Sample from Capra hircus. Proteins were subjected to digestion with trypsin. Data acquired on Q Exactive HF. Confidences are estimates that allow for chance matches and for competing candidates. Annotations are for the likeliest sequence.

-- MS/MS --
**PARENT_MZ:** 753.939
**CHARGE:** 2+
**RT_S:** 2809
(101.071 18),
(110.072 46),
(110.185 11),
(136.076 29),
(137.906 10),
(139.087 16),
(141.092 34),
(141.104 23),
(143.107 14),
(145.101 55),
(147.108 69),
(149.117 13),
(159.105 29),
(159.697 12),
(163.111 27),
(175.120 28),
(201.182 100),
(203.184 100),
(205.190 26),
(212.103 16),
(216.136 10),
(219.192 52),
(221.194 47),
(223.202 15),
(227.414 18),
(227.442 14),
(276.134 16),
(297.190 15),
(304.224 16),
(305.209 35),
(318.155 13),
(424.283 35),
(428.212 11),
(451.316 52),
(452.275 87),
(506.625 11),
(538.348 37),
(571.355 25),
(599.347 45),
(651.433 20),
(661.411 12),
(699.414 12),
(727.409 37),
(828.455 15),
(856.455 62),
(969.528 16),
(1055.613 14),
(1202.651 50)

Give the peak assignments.
451.316 is y1, 538.348 is y2, 651.433 is y3, 1055.613 is y6, 452.275 is b1, 599.347 is b2, 727.409 is b3, 856.455 is b4, 969.528 is b5, 424.283 is a1, 571.355 is a2, 699.414 is a3, 828.455 is a4, 101.071 is imm. Q, 305.209 is cleaved tag

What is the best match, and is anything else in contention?
[iTRAQ8plex]-FFQELSK[iTRAQ8plex]
Estimated confidence: 99%

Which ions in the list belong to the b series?
b1, b2, b3, b4 and b5.

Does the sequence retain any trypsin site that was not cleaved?
There are none.

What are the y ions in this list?
y1, y2, y3 and y6.